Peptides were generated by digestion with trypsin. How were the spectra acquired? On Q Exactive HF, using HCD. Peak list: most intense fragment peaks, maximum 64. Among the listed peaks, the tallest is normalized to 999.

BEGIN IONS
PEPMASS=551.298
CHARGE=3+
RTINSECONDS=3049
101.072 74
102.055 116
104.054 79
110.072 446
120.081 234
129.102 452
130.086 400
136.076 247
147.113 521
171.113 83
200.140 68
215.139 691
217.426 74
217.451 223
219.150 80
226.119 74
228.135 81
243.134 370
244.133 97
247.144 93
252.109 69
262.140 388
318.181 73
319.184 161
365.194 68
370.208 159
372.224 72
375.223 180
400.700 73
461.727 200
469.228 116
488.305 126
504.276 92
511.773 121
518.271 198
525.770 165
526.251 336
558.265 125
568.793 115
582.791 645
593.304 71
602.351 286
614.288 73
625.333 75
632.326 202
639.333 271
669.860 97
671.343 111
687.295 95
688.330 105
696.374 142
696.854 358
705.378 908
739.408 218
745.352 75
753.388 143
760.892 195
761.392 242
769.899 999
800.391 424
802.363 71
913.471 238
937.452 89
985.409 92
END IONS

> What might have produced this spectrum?
  IEASRNELHNLLDK	99%

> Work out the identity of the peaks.
Imm-E 102.06
Imm-H 110.07
y1-H2O+ 129.10
y1-NH3+ 130.09
y1+ 147.11
int. NL-CO 200.14
a2+ 215.14
int. NL 228.14
b2+ 243.13
int. HN 252.11
y2+ 262.14
int. LHN 365.19
y6++ 370.21
y3+ 375.22
b7++ 400.70
y4+ 488.31
b9++ 525.77
b10++ 582.79
y5+ 602.35
b11++ 639.33
y11++ 669.86
b6+ 671.34
y12-H2O++ 696.37
y12++ 705.38
y6+ 739.41
b13++ 753.39
y13-H2O++ 760.89
y13-NH3++ 761.39
y13++ 769.90
b7+ 800.39
b8+ 913.47